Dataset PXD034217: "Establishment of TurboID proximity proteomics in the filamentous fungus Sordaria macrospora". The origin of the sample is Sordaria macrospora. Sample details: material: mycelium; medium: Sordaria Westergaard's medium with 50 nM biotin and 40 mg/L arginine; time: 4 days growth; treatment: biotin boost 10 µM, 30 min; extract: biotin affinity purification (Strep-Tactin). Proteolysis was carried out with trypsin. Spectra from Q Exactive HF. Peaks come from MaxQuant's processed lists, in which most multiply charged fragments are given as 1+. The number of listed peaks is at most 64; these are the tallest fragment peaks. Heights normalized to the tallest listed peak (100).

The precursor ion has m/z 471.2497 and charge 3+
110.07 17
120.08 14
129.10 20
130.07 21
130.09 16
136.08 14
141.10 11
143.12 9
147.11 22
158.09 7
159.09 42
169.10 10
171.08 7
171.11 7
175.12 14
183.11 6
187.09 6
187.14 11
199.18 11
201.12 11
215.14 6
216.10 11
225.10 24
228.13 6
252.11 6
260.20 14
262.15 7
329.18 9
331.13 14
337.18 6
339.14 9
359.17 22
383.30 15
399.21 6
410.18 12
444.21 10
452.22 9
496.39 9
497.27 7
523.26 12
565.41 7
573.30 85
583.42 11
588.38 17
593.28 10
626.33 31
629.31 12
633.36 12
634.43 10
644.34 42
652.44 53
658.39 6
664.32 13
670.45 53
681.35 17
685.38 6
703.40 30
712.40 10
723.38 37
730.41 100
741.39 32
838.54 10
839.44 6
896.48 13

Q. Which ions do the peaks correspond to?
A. y(1) at 147.11, y(2) at 260.20, y(3)²⁺ at 187.14, y(5) at 588.38, y(6) at 703.40, b(2) at 201.12, b(4) at 452.22, b(5) at 523.26, y(1)-H2O at 129.10, y(1)-NH3 at 130.09, y(6)-H2O at 685.38, b(2)-H2O at 183.11, immonium H at 110.07, immonium W at 159.09

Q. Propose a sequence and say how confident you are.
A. ISHNAWDTNLIK
How sure: very high, 99%

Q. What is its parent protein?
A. Coronin (SMACR_02227, A0A8S8ZN49), residues 30 to 41.